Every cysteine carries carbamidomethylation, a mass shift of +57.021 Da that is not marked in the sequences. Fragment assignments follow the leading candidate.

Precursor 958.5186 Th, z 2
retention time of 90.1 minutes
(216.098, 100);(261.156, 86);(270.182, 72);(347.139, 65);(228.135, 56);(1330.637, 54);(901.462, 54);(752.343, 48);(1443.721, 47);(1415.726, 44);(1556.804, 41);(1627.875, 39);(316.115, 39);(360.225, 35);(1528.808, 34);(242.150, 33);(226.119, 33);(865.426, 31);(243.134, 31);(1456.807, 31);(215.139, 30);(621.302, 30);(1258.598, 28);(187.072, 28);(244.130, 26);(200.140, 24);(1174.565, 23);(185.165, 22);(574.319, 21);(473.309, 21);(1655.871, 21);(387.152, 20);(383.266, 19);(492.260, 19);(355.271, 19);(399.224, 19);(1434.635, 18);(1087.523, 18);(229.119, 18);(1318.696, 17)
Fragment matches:
m/z 261.156: y2 +NK
m/z 360.225: y3 +V
m/z 473.309: y4 +L
m/z 1456.807: y14
m/z 216.098: b2 +TN
m/z 347.139: b3 +M
m/z 1330.637: b13
m/z 1443.721: b14 +I
m/z 1556.804: b15 +L
m/z 1655.871: b16 +V
m/z 244.130: y2-NH3
m/z 621.302: b12-H2O++
m/z 1415.726: a14
m/z 1528.808: a15
m/z 1627.875: a16
m/z 242.150: int GAI
Top candidate: TNMITEAVRGEGAILVNK (prob. 0.90)
Chemical formula: C81H142N24O27S | Matched intensity: 50% | Bond coverage: 7 of 17 | Observed mass: 1915.023 Da
Looks chimeric with: LGVIVEMSGEPTEANLEK, charge 2, m/z 958.49; its peaks: b3 270.182, b4 383.266, y5 574.319, y8 901.462, y10 1087.523, y11 1174.565, y13 1434.635

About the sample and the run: The sample was obtained from Fusobacterium nucleatum subsp. nucleatum ATCC 23726. Recorded for this sample: strain: ATCC 23726; material: cells; genome: NZ_CP028109.1. Protein digestion was performed with trypsin. Setup: Orbitrap Fusion, HCD.